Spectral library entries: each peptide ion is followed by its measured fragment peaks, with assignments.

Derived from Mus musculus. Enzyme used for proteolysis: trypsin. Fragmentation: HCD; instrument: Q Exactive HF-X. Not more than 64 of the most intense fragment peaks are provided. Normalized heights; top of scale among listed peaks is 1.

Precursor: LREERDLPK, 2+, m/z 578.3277
84.081	0.34 [imm(K-NH3)]
86.097	0.14 [imm(L/I)]
88.040	0.05 [imm(D)]
91.058	0.12
110.072	0.07
116.071	0.06
129.102	0.79 [y1-H2O]
130.087	0.05 [y1-NH3]
147.113	0.15 [y1]
149.045	0.07
167.056	0.09
186.124	0.06
209.090	0.06
217.149	0.25
218.150	0.07
221.084	0.11
226.120	0.06
226.155	0.09 [y2-H2O]
239.094	0.17
244.165	0.24 [y2]
253.166	0.11 [b2-NH3]
281.050	0.05
283.177	0.10
285.010	0.14
299.061	0.20
302.836	0.06
355.070	0.52
356.070	0.65
357.066	0.17
357.249	0.19 [y3]
364.214	0.07
399.235	0.04 [b3]
400.205	0.54 [b6++]
400.258	0.05
408.939	0.05
418.997	0.06
419.997	0.08
440.217	0.04
456.749	0.10 [b7++]
465.753	0.05
505.202	0.08
505.277	0.04 [b8++]
514.280	1.00
527.239	0.10
528.276	0.06 [b4]
546.270	0.04
548.312	0.05
560.807	0.06
561.302	0.08
562.600	0.10
562.749	0.09
562.941	0.07
563.260	0.07
569.321	0.34 [parent-H2O++]
569.816	0.78 [parent-NH3++]
642.356	0.04
769.378	0.05
782.379	0.14 [b6-NH3]
783.397	0.04
799.405	0.12 [b6]
800.397	0.04
826.396	0.04
886.473	0.05
895.461	0.10 [b7-NH3]
Confidence: confident, 99%

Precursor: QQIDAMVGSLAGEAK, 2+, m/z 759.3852
110.071	0.20
120.081	0.41
129.066	0.15 [int(AG)]
129.102	0.97 [y1-H2O]
130.086	0.10 [y1-NH3]
131.118	0.31
136.075	0.14
146.092	0.16
147.113	0.22 [y1]
186.123	0.10
200.139	0.10 [y2-H2O]
212.102	0.13
218.150	0.21 [y2]
225.123	0.20
226.118	0.17
239.114	0.29 [b2-H2O]
240.097	0.47 [b2-NH3]
242.150	0.76 [int(QI)]
257.124	0.33 [b2]
283.176	0.15
299.061	0.19
300.155	0.11 [int(IDA)]
301.187	0.18
325.187	0.12
352.196	0.11 [b3-H2O]
353.182	0.17 [b3-NH3]
373.186	0.15
404.214	0.22 [y4]
412.218	0.09
467.225	0.18 [b4-H2O]
468.208	0.44 [b4-NH3]
475.250	0.18 [y5]
527.247	0.14
538.258	0.10 [b5-H2O]
539.245	0.45 [b5-NH3]
588.331	0.09 [y6]
658.328	0.09
669.303	0.09 [b6-H2O]
675.368	0.14 [y7]
732.388	0.88 [y8]
741.379	0.14
742.362	0.10
750.379	0.65 [parent-H2O++]
753.435	1.00
826.395	0.09
831.456	0.56 [y9]
852.506	0.18
894.934	0.13
951.469	0.13
962.496	0.35 [y10]
981.552	0.13
982.566	0.17
1016.987	0.21
1031.506	0.13
1033.536	0.26 [y11]
1034.521	0.08
1128.622	0.15
1129.624	0.22
1130.578	0.10
1148.555	0.49 [y12]
1199.657	0.15
1200.650	0.16
1261.648	0.26 [y13]
1329.675	0.11
Confidence: confident, 99%